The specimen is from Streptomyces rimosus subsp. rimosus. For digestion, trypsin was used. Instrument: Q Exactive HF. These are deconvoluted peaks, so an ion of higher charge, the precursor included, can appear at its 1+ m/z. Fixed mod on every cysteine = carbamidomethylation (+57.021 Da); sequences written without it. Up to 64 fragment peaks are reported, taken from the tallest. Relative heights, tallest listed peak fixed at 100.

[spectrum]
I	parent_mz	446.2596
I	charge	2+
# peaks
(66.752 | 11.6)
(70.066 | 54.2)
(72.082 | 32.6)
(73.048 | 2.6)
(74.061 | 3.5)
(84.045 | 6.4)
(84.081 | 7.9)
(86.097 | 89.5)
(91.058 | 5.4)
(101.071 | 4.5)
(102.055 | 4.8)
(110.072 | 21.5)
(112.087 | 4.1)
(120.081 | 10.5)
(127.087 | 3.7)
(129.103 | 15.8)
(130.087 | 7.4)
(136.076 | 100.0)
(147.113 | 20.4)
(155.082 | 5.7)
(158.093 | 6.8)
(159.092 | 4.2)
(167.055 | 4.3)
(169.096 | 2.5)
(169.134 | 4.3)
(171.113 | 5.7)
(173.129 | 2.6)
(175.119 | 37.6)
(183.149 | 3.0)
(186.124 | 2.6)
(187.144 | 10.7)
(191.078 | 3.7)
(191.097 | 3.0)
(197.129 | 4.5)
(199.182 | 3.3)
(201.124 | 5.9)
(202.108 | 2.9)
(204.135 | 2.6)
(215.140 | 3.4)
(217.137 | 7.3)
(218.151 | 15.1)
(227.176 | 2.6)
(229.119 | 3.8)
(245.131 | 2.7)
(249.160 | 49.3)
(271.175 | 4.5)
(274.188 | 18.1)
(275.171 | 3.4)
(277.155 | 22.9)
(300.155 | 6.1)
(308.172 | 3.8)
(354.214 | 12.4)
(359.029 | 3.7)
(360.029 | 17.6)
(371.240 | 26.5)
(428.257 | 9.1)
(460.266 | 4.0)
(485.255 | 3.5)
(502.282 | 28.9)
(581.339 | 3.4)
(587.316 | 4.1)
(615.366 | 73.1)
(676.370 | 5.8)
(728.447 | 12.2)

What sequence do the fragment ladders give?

Precursor m/z 446.2596, charge 2+, neutral mass 890.505 Da.

y ladder from the C-terminus, baseline water + proton = 19.018:
y1 175.119: +156.101 = R
y2 274.188: +99.069 = V
y3 371.240: +97.052 = P
y4 502.282: +131.042 = M
y5 615.366: +113.084 = L/I
y6 728.447: +113.081 = L/I
The whole peptide (MH+) lies 163.06 above the last y ion, matching Y

The peptide in the match is YLIMPVR, at 890.505 Da by calculation. The masses do not tell L from I, so that choice is not read from the ladders.

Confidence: almost certain, 99%
Peak labels:
| m/z | ion |
|---|---|
| 70.066 | imm P |
| 72.082 | imm V |
| 86.097 | imm L/I |
| 112.087 | imm R-NH3 |
| 136.076 | imm Y |
| 158.093 | y1-NH3 |
| 169.134 | internal PV-CO |
| 175.119 | y1 |
| 197.129 | internal PV |
| 199.182 | internal LI-CO |
| 217.137 | internal IM-CO |
| 227.176 | internal LI |
| 245.131 | internal IM |
| 249.160 | a2 |
| 274.188 | y2 |
| 277.155 | b2 |
| 354.214 | y3-NH3 |
| 371.240 | y3 |
| 485.255 | y4-NH3 |
| 502.282 | y4 |
| 615.366 | y5 |
| 728.447 | y6 |